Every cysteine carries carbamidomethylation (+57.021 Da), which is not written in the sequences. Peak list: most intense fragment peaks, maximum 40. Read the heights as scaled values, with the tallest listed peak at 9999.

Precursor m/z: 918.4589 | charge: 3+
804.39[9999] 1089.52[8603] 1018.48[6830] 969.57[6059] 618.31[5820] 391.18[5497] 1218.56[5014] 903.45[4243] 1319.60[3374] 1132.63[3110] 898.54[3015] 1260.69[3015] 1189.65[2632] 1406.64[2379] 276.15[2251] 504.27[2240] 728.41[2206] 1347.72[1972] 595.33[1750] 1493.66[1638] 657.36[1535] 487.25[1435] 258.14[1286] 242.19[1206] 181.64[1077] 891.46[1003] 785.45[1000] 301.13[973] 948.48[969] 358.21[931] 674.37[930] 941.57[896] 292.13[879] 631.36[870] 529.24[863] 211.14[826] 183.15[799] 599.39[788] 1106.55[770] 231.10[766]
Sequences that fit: {"KLPLFEGLAYGASSTEADVWNIDEK": "almost certain, 99%"}
Theoretical neutral mass: 2752.3596 Da | Mass error: -1.7 ppm | Explained intensity: 93% | Backbone bonds with an ion: 19 of 24 | From protein: Altered inheritance of mitochondria protein 6 (AIM6, Q07716) | Location: 126-150 | Measured neutral mass: 2752.355 Da
Interpreted peaks:
183.15  int. LP-CO
211.14  int. LP
231.10  int. TE
242.19  b2
258.14  y2-H2O
276.15  y2
292.13  int. AYG
301.13  int. WN
358.21  int. PLF
391.18  y3
487.25  int. PLFE
504.27  y4
529.24  int. WNID
595.33  b11²⁺
599.39  b5
618.31  y5
657.36  int. PLFEGL
674.37  b13²⁺
785.45  b7
804.39  y6
898.54  b8
903.45  y7
941.57  a9
969.57  b9
1018.48  y8
1089.52  y9
1132.63  b10
1189.65  b11
1218.56  y10
1260.69  b12
1319.60  y11
1347.72  b13
1406.64  y12
1493.66  y13

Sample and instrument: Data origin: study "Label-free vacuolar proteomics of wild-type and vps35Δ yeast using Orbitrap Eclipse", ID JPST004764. Sample origin: Saccharomyces cerevisiae. Sample conditions: strain: BY4741; material: isolated vacuoles; genotype: vps35 deletion; time: stationary phase. The peptides come from proteins digested with trypsin. Mass spectrometer Orbitrap Eclipse, fragmentation HCD.